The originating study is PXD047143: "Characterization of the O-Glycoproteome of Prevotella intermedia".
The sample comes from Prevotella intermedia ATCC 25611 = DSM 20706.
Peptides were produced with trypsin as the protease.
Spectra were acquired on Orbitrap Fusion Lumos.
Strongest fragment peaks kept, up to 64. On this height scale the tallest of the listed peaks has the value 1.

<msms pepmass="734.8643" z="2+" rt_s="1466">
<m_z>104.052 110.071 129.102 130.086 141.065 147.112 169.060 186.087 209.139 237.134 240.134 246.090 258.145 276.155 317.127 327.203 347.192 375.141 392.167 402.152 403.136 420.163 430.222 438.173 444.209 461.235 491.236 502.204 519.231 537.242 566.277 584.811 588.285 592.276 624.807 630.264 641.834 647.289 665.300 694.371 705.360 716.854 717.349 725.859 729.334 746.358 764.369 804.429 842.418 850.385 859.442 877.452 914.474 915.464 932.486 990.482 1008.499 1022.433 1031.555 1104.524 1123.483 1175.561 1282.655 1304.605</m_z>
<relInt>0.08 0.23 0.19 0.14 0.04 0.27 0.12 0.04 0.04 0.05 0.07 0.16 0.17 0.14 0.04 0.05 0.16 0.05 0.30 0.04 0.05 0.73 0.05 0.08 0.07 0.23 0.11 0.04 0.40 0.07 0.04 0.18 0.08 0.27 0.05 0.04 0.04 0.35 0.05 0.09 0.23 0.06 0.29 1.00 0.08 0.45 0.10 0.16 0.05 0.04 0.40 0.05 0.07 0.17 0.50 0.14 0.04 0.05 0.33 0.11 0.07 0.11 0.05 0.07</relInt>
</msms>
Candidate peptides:
#1 (+42.01)-SGNHVQVIMNAEK | 0.90
Modified residues: acetylation on the N-terminus | Elemental formula: C61H101N19O21S | Precursor mass error: +0.0 ppm | Bond coverage: 11 of 12 | Observed mass: 1467.714 Da
Fragment ions: 147.112 [y1 +K], 276.155 [y2 +E], 347.192 [y3 +A], 461.235 [y4 +N], 592.276 [y5 +M], 705.360 [y6 +I], 804.429 [y7 +V], 932.486 [y8 +Q], 1031.555 [y9 +V], 584.811 [y10²⁺ +H], 1282.655 [y11 +N], 641.834 [y11²⁺], 438.173 [b4], 537.242 [b5 +V], 665.300 [b6 +Q], 764.369 [b7 +V], 877.452 [b8 +I], 1008.499 [b9 +M], 129.102 [y1-H2O], 130.086 [y1-NH3], 258.145 [y2-H2O], 444.209 [y4-NH3], 914.474 [y8-H2O], 915.464 [y8-NH3], 169.060 [b2-H2O], 420.163 [b4-H2O], 519.231 [b5-H2O], 647.289 [b6-H2O], 746.358 [b7-H2O], 859.442 [b8-H2O], 430.222 [b8-H2O²⁺], 990.482 [b9-H2O], 1104.524 [b10-H2O], 1175.561 [b11-H2O], 588.285 [b11-H2O²⁺], 1304.605 [b12-H2O], 725.859 [precursor-H2O²⁺], 186.087 [internal NA], 209.139 [internal HV-CO], 237.134 [internal HV], 246.090 [internal MN], 317.127 [internal MNA], 327.203 [internal VQV], 104.052 [Imm-M], 110.071 [Imm-H]